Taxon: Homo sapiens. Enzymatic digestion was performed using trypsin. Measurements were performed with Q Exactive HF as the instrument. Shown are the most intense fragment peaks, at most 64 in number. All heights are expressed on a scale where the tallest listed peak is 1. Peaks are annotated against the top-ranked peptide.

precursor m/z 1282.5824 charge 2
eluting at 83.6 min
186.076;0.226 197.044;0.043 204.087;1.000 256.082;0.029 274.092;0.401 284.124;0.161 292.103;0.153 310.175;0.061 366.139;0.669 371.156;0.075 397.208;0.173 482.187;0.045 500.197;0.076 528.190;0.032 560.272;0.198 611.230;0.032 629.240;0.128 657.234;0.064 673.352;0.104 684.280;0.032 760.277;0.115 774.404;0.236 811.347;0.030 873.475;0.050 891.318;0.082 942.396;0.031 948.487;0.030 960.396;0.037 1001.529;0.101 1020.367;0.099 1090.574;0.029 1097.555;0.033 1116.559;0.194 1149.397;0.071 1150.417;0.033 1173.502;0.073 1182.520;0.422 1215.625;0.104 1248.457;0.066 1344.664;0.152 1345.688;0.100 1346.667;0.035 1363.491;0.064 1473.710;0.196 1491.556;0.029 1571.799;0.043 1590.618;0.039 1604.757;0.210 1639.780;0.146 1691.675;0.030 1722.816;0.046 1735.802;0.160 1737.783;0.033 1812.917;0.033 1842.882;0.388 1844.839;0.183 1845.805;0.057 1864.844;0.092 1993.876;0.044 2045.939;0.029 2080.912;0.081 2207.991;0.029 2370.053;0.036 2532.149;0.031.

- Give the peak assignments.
  internal PGE: 284.12
y2+: 310.18
internal PGES: 371.16
y3+: 397.21
internal PGESE: 500.20
y4+: 560.27
internal PGESEE: 629.24
y5+: 673.35
y6+: 774.40
b8-H2O+: 811.35
y7+: 873.48
b9-H2O+: 942.40
b9+: 960.40
y8+: 1001.53
y9+: 1116.56
y20-H2O++: 1173.50
y20++: 1182.52
y10+: 1215.63
y11+: 1344.66
y12+: 1473.71
y13+: 1604.76
b15+: 1691.68
y14+: 1735.80
y15+: 1864.84
y16+: 1993.88
y17+: 2080.91

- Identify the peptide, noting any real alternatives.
  1. SLPGESEEMMEEVDQVTLYSYK	90%

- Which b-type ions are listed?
  b9 and b15.

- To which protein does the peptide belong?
  Inter-alpha-trypsin inhibitor heavy chain H2 (ITIH2, P19823), residues 55 to 76.

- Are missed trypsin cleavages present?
  Count: 0.